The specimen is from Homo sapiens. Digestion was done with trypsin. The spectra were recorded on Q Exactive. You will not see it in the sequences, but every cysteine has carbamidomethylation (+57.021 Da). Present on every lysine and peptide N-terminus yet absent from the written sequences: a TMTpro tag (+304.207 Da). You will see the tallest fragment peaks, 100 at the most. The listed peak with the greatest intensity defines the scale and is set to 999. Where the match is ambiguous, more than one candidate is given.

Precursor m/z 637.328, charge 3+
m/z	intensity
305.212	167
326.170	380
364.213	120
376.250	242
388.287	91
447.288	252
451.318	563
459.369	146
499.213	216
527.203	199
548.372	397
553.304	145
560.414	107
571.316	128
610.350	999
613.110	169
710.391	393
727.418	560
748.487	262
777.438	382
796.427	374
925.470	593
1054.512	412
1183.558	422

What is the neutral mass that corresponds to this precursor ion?
The expression (m/z − 1.00728) × 3 evaluates to 1908.962 Da.

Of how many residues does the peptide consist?
13 residues.

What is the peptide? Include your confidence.
AAYWEEEPAEVRR (near certain, 99%)

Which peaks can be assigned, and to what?
ion	m/z
whole tag	305.212
y(6)^2+	364.213
b(1)	376.250
b(2)	447.288
PAEVR internal	553.304
b(3)	610.350
y(6)-17	710.391
y(6)	727.418
b(4)	796.427
b(5)	925.470
b(6)	1054.512
b(7)	1183.558

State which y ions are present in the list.
y6.